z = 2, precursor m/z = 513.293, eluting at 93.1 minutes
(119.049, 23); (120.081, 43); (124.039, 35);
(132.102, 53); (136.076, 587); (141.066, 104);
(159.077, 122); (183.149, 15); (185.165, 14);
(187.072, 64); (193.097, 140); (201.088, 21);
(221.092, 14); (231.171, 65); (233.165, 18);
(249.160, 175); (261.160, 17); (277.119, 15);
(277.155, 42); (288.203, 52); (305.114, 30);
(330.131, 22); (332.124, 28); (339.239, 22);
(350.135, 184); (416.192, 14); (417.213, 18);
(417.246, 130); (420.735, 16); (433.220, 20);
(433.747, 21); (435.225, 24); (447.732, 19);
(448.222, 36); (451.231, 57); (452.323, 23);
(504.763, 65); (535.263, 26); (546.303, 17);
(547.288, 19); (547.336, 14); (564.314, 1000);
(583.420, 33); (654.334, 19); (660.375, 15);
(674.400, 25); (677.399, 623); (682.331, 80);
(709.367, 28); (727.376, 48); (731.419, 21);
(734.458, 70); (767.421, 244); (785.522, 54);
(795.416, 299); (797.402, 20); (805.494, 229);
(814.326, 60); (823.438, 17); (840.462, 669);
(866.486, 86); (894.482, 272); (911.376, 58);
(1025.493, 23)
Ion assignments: 136.076 [Y immonium] | 795.416 [b7] | 894.482 [b8] | 767.421 [a7] | 805.494 [y7] | 193.097 [a2] | 866.486 [a8] | 682.331 [b6] | 734.458 [y6] | 231.171 [y2] | 132.102 [y1] | 120.081 [F immonium] | 535.263 [b5] | 654.334 [a6] | 221.092 [b2]
Suggested sequence: GYASRFIVI, probability 99%
Elemental formula: C49H76N12O12; Share of listed intensity explained: 35%; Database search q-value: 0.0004; Taxon: Homo sapiens; Neutral mass: 1024.571 Da

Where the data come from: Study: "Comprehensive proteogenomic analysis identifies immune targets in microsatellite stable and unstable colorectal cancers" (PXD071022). The analysed material came from Homo sapiens. Recorded for this sample: material: primary tumor tissue (large intestine); clinical group: colorectal adenocarcinoma; extract: HLA class I peptides (W6/32 immunoprecipitation). The peptides were not produced by a protease digestion step. Acquisition was done on Orbitrap Ascend.